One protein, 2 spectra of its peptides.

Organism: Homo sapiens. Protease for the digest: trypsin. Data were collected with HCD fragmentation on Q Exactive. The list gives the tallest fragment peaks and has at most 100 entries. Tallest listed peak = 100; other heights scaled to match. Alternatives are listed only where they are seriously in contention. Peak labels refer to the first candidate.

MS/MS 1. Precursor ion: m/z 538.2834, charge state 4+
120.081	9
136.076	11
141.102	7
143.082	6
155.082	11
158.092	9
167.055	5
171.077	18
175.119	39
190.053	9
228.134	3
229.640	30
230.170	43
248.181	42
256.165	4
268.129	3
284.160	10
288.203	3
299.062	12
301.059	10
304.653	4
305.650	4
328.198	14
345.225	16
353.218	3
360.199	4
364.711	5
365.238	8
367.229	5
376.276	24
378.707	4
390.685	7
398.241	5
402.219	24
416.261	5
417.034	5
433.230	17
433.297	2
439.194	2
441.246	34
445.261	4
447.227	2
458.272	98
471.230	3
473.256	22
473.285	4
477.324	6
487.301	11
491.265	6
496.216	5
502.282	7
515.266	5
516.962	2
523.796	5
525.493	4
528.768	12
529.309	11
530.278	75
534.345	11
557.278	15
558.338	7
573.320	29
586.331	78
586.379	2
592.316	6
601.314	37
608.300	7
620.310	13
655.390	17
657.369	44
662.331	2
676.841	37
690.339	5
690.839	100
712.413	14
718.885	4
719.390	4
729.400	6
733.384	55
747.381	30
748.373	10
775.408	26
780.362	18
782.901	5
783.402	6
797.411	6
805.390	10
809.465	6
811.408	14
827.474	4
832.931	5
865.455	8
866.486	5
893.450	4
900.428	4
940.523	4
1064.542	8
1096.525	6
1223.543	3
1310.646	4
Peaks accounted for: [(175.119, "y1"), (288.203, "y2"), (345.225, "y3"), (458.272, "y4"), (229.640, "y4++"), (529.309, "y5"), (586.331, "y6"), (657.369, "y7"), (827.474, "y9"), (940.523, "y10"), (718.885, "y15++"), (775.408, "y16++"), (402.219, "b2"), (473.256, "b3"), (530.278, "b4"), (601.314, "b5"), (900.428, "b8"), (528.768, "b9++"), (557.278, "b10++"), (662.331, "b12++"), (690.839, "b13++"), (747.381, "b14++"), (782.901, "b15++"), (811.408, "b16++"), (158.092, "y1-NH3"), (328.198, "y3-NH3"), (441.246, "y4-NH3"), (1096.525, "b10-NH3"), (445.261, "a3"), (502.282, "a4"), (573.320, "a5"), (143.082, "internal P(ox)G-CO"), (155.082, "internal GP"), (171.077, "internal P(ox)G"), (268.129, "internal GPP(ox)"), (284.160, "internal P(ox)GL"), (230.170, "tag ion"), (719.390, "y15++ isotope"), (783.402, "b15++ isotope")]
Sequence: (tmt)-GDAGAP(ox)GERGPP(ox)GLAGAP(ox)GLR [0.90]

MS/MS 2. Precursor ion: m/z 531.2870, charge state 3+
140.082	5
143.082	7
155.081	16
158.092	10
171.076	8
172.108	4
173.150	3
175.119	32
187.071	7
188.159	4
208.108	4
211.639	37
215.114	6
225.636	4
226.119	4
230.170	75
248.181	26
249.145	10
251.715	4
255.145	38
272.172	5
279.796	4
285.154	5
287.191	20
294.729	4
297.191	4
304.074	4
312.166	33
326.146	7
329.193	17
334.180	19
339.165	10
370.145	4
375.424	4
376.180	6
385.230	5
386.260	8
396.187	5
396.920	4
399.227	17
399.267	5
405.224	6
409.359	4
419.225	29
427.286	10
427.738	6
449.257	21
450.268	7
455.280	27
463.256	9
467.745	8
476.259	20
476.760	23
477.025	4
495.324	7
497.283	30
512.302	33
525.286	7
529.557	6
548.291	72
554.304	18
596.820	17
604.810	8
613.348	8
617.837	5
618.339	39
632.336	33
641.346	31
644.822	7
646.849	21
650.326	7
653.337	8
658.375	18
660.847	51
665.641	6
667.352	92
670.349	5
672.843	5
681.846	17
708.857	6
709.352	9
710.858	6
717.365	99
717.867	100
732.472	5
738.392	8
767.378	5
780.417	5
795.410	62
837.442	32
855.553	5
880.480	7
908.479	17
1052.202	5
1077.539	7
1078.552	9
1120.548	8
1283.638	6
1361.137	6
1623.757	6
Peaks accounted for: [(175.119, "y1"), (272.172, "y2"), (329.193, "y3"), (497.283, "y5"), (249.145, "y5++"), (554.304, "y6"), (667.352, "y7"), (334.180, "y7++"), (738.392, "y8"), (795.410, "y9"), (476.259, "y10++"), (604.810, "y13++"), (653.337, "y14++"), (287.191, "b1"), (455.280, "b3"), (512.302, "b4"), (641.346, "b5"), (399.227, "b6++"), (427.738, "b7++"), (463.256, "b8++"), (548.291, "b10++"), (596.820, "b11++"), (632.336, "b12++"), (660.847, "b13++"), (158.092, "y1-NH3"), (255.145, "y2-NH3"), (312.166, "y3-NH3"), (650.326, "y7-NH3"), (467.745, "y10-NH3++"), (1120.548, "y12-NH3"), (644.822, "y14-NH3++"), (780.417, "b6-NH3"), (837.442, "b7-NH3"), (419.225, "b7-NH3++"), (908.479, "b8-NH3"), (1078.552, "b10-NH3"), (427.286, "a3"), (613.348, "a5"), (525.286, "p-H2O+++"), (143.082, "internal P(ox)G-CO"), (155.081, "internal GP"), (171.076, "internal P(ox)G"), (187.071, "internal GE"), (226.119, "internal PAG"), (339.165, "internal AP(ox)GP"), (396.187, "internal P(ox)GPAG"), (230.170, "tag ion"), (476.760, "y10++ isotope")]
Sequence: (tmt)-GPAGERGAP(ox)GPAGPR [0.90]

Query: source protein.
Collagen alpha-1(III) chain (COL3A1, P02461).

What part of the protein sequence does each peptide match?
GPAGERGAPGPAGPR (504-518), GDAGAPGERGPPGLAGAPGLR (675-695).

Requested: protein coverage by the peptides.
36/1466 residues (2%).